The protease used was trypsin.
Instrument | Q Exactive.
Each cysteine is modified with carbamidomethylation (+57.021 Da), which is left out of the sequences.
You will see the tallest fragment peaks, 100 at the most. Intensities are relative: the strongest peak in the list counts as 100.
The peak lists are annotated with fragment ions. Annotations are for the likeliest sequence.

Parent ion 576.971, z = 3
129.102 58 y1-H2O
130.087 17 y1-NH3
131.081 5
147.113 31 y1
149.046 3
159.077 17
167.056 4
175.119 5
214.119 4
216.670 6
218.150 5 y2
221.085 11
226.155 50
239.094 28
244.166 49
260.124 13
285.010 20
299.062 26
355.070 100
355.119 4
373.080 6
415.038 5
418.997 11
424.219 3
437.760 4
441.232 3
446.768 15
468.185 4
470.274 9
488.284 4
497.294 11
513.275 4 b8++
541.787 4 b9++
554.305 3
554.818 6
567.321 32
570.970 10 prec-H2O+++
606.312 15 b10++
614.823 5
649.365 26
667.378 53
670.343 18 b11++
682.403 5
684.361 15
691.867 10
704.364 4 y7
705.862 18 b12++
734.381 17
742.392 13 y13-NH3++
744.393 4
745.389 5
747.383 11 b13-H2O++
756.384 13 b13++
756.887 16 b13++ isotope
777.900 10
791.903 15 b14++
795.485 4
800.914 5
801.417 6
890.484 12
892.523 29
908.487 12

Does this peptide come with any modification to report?
The answer is no.

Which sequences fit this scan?
VERDRQQIGEQATAK, probability 99%